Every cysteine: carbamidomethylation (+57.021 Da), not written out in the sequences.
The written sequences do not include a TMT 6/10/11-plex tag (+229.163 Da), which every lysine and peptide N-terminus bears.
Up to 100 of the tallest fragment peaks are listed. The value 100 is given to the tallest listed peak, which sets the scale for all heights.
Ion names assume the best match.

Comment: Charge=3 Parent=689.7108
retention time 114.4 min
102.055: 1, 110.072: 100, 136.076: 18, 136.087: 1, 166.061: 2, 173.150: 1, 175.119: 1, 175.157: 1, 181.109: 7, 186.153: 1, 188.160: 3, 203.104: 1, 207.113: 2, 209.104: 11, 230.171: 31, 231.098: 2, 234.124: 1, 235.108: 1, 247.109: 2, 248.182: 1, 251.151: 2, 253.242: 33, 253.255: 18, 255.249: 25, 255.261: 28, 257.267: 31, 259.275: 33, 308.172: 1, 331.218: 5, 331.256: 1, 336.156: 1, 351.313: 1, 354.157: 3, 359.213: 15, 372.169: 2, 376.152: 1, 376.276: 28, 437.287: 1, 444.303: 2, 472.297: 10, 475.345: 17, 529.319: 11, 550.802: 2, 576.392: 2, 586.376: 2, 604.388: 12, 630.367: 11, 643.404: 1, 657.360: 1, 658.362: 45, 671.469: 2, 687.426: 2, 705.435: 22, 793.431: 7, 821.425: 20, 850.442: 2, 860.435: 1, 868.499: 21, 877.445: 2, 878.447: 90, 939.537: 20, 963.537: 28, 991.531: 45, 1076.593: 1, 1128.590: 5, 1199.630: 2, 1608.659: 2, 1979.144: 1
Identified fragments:
mz,ion
376.276,y1 +K
475.345,y2 +V
604.388,y3 +E
705.435,y4 +T
868.499,y5 +Y
939.537,y6 +A
1076.593,y7 +H
359.213,b1 +E
472.297,b2 +L
529.319,b3 +G
658.362,b4 +E
821.425,b5 +Y
878.447,b6 +G
991.531,b7 +L
1128.590,b8 +H
1199.630,b9 +A
586.376,y3-H2O
687.426,y4-H2O
860.435,b6-H2O
331.218,a1
444.303,a2
630.367,a4
793.431,a5
963.537,a7
181.109,int(HA-CO)
203.104,int(TE-CO)
207.113,int(AY-CO)
209.104,int(HA)
231.098,int(TE)
235.108,int(AY)
251.151,int(LH)
308.172,int(GLH)
336.156,int(AYT)
372.169,int(HAY)
102.055,imm(E)
110.072,imm(H)
136.076,imm(Y)
230.171,cleaved tag
Likeliest peptide: ELGEYGLHAYTEVK, probability 0.99
Chemical formula: C89[13C]8H149N19[15N]2O28 | Calculated monoisotopic mass: 2066.1090 Da | Explained intensity: 75% | Bonds covered: 13 of 13 | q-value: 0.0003 | From protein: aldehyde dehydrogenase (NAD(+)) (MGAL_10B044664, A0A8B6CHV9) | Position in protein: 334-347 | Neutral mass: 2066.111 Da

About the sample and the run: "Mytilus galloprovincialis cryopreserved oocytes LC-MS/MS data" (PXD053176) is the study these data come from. Source species: Mytilus galloprovincialis. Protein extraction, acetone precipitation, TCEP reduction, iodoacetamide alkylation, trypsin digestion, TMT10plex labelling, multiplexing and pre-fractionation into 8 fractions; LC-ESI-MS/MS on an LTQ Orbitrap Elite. Sample details: material: oocytes; multiplexed conditions: seawater control, DMSO 1.5 M, ethylene glycol 1.5 M, each cryoprotectant with flash freezing or monitored slow freezing; fraction: 4. The proteins underwent trypsin digestion. Instrument = LTQ Orbitrap Elite.